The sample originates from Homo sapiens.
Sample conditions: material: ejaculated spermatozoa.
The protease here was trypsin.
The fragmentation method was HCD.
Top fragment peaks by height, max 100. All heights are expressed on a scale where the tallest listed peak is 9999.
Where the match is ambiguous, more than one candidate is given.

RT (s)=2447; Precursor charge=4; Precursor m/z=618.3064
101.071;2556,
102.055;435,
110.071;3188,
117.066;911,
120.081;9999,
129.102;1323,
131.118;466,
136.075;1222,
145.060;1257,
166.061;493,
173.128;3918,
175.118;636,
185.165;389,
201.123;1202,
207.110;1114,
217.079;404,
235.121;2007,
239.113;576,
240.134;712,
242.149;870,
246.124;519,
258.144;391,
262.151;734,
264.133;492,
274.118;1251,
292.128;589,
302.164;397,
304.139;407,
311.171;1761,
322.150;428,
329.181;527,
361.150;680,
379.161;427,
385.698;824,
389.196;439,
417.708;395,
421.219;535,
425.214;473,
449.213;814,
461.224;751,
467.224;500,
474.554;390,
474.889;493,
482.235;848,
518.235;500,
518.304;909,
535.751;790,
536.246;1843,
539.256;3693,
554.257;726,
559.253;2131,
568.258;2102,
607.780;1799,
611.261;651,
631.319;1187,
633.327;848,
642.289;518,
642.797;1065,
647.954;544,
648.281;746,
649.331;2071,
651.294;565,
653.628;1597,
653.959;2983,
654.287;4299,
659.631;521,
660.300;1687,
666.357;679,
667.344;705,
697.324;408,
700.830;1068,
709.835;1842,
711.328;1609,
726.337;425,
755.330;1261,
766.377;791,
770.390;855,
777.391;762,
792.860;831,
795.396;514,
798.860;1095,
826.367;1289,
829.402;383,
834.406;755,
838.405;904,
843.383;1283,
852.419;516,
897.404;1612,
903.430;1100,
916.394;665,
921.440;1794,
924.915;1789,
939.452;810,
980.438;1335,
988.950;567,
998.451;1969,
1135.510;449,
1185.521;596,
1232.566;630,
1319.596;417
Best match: ESIHSIQGSIVSPHTAATN(+0.98)GGYSR
Conf.: 99%
Formula: C104H164N32O38
Share of listed intensity explained: 60%
Bonds covered: 21 of 23
Source protein: Cilia- and flagella-associated protein 276 (CFAP276, Q5T5A4)
Position in protein: 137-160
Protein's organism: Homo sapiens
Ion assignments:
| m/z | ion |
|---|---|
| 654.287 | y(6) |
| 173.128 | internal-SI-28 |
| 539.256 | y(5) |
| 110.071 | H immonium |
| 101.071 | Q immonium |
| 559.253 | y(11)-18^2 |
| 568.258 | y(11)^2 |
| 649.331 | b(6)-18 |
| 235.121 | internal-PH |
| 998.451 | y(10) |
| 536.246 | b(5)-18 |
| 709.835 | y(14)^2 |
| 607.780 | y(12)-18^2 |
| 921.440 | b(9)-18 |
| 311.171 | internal-SIQ-18 |
| 660.300 | y(13)^2 |
| 897.404 | y(9) |
| 980.438 | y(10)-18 |
| 826.367 | y(8) |
| 755.330 | y(7) |
| 145.060 | internal-GS |
| 136.075 | Y immonium |
| 201.123 | internal-SI |
| 700.830 | y(14)-18^2 |
| 117.066 | internal-GS-28 |
| 838.405 | y(17)^2 |
| 242.149 | internal-IQ |
| 482.235 | y(4) |
| 939.452 | b(9) |
| 766.377 | y(15)^2 |
| 777.391 | b(7)-18 |
| 834.406 | b(8)-18 |
| 461.224 | b(9)-18^2 |
| 262.151 | y(2) |
| 554.257 | b(5) |
| 240.134 | internal-GSI-18 |
| 667.344 | b(6) |
| 175.118 | y(1) |
| 1232.566 | y(12) |
| 239.113 | internal-HT |
| 651.294 | y(13)-18^2 |
| 421.219 | internal-VSPH |
| 329.181 | internal-SIQ |
| 852.419 | b(8) |
| 795.396 | b(7) |
| 467.224 | b(4) |
| 425.214 | y(3) |
| 1135.510 | y(11) |
| 389.196 | b(7)-18^2 |
| 102.055 | a(1) |
| 322.150 | internal-SPH |
| 1319.596 | y(13) |
| 304.139 | internal-SPH-18 |
| 217.079 | b(2) |
| 417.708 | b(8)-18^2 |
| 258.144 | internal-GSI |
| 829.402 | y(17)-18^2 |